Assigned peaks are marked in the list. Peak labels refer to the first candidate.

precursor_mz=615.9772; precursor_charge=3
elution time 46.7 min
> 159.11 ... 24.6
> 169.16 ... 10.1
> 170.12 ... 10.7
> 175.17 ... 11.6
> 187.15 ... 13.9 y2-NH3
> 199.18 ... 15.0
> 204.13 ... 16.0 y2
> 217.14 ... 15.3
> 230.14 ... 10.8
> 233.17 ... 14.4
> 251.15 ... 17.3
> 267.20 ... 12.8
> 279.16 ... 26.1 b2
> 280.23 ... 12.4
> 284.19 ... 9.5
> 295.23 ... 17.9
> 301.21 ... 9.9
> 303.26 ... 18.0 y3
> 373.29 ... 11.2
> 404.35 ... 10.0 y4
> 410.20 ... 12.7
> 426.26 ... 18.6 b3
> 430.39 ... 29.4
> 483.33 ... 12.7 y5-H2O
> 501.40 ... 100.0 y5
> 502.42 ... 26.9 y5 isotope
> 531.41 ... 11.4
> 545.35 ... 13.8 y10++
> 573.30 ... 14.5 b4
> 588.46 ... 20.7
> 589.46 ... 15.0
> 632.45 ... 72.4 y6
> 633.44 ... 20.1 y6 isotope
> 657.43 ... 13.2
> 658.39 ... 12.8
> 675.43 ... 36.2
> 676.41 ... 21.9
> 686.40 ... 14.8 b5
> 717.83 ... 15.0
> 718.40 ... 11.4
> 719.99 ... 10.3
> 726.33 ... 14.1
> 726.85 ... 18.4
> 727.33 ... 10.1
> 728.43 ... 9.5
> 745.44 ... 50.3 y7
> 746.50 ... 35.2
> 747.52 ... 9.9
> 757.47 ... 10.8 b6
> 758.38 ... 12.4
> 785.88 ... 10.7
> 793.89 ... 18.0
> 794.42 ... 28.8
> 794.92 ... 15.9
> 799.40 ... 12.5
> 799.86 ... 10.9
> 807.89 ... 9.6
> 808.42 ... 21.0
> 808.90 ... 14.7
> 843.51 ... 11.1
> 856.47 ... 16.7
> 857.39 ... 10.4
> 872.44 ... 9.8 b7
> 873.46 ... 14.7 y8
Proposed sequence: YDFFLADTQIMPTVGK
Match probability: 99%
PTMs: none | Monoisotopic mass: 1844.9019 Da | Matched intensity: 40% | Bond coverage: 13 of 15 | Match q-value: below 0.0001

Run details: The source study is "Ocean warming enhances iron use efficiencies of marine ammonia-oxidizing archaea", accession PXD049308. Organism: Nitrosopumilus maritimus SCM1. Sample conditions: strain: SCM1; material: whole cells; medium: trace metal clean medium with 1 mM ammonia. Proteins were proteolysed with trypsin. Instrument of acquisition: Orbitrap Fusion. Fragment m/z values are accurate only to about 0.5.